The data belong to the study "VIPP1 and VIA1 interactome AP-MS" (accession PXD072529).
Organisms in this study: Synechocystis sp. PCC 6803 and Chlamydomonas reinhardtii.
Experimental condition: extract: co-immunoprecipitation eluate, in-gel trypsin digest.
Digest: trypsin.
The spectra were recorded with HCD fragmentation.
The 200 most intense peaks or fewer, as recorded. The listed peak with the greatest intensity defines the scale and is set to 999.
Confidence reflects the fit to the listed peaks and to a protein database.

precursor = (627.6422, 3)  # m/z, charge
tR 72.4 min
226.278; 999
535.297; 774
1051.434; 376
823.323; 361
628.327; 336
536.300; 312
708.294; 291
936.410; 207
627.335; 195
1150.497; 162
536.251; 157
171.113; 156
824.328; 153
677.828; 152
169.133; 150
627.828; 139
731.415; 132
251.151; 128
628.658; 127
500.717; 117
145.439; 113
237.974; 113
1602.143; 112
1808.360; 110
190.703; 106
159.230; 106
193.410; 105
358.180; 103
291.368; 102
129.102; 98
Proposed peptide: IHVANPVVDLDGDEMTR (almost certain, 99%)
Modifications: none; Formula: C79H129N23O28S; Explained intensity: 49%; Cleavages seen: 8 of 16; Source protein: Isocitrate dehydrogenase [NADP] (CHLRE_04g214500v5, A0A2K3DTT8); Protein positions: 35-51; Taxon: Chlamydomonas reinhardtii; Precursor neutral mass: 1879.905 Da; Order taken from the database: I1-H2, V3-N5, P6-V7, G12-D13, E14-R17
Labelled peaks:
  535.297 b5
  1051.434 y9
  823.323 y7
  536.300 b5 isotope
  708.294 y6
  936.410 y8
  1150.497 y10
  536.251 y4
  171.113 internal VA
  824.328 y7 isotope
  731.415 b7
  251.151 b2